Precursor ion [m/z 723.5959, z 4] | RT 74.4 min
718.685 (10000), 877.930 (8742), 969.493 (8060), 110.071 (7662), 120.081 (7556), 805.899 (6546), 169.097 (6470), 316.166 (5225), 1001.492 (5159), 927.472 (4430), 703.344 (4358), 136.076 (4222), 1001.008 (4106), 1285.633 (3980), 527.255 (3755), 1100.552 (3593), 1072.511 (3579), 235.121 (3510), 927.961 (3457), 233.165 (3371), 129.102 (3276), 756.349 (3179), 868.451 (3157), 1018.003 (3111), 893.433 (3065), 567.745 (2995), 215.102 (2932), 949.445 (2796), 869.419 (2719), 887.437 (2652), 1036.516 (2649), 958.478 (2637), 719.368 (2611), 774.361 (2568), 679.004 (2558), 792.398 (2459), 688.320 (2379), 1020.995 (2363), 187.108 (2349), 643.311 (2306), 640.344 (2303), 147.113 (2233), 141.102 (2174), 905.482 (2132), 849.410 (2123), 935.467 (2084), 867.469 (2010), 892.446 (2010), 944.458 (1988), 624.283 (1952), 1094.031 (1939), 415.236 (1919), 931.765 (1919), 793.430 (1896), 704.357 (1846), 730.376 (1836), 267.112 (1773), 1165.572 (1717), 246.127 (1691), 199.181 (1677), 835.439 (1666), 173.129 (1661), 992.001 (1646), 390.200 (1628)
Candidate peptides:
  VDVYTTHC(cam)PAGTSVQNM(ox)LHWGQVFK - 60%
Fragment ions:
* 110.07 = H immonium
* 120.08 = F immonium
* 136.08 = Y immonium
* 129.10 = y1-H2O
* 215.10 = b2
* 958.48 = y17 2+
* 187.11 = a2
* 147.11 = y1

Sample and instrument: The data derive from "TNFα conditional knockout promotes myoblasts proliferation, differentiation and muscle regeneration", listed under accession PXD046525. Sample source (organism): Mus musculus. The sample: material: primary myoblasts; genotype: floxed control (Tnf flox); time: 2 days differentiation; extract: nuclear protein fraction. Digestion was done with trypsin. MS2 spectra: HCD, acquired on Orbitrap Exploris 480.